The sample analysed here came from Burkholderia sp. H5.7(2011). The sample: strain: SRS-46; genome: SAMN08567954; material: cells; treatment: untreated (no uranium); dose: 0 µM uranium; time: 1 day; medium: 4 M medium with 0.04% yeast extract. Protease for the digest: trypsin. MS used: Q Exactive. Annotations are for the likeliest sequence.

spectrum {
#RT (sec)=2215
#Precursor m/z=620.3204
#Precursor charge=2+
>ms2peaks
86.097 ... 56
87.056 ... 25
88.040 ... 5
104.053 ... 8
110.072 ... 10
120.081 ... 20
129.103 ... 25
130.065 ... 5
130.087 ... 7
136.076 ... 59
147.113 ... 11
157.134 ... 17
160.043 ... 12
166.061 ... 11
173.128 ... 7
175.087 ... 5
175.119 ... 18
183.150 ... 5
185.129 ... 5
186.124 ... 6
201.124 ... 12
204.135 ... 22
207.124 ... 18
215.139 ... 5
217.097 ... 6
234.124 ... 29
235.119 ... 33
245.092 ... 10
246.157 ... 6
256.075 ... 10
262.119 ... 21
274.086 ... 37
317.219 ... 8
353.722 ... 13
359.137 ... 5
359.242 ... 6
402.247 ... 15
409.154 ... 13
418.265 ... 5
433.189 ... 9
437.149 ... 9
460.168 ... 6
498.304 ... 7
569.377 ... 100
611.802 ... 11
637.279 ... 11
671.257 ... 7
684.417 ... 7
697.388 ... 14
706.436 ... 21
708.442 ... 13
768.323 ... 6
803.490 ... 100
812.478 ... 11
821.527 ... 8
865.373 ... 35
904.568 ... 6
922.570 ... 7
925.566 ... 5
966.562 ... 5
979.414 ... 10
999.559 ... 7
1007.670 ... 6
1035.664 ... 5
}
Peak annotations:
  175.119 y1 +R
  246.157 y2 +A
  359.242 y3 +I
  569.377 y5 +PI
  706.436 y6 +H
  353.722 y6++
  803.490 y7 +P
  402.247 y7++
  966.562 y8 +Y
  160.043 b1 +[+27.9949]-M
  274.086 b2 +N
  437.149 b3 +Y
  671.257 b5 +PH
  256.075 b2-H2O
  409.154 a3
  611.802 p-NH3++
  157.134 internal-IA-CO
  185.129 internal-IA
  207.124 internal-PH-CO
  235.119 internal-PH
  86.097 immonium L/I
  87.056 immonium N
  104.053 immonium M
  110.072 immonium H
  136.076 immonium Y
Proposed peptide: [+27.9949]-MNYPHPIIAR
ID confidence: 85%
Close rivals: -
Modified residues: formylation on the N-terminus
Monoisotopic mass: 1238.6230 Da
Matched intensity: 60%
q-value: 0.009
Measured neutral mass: 1238.626 Da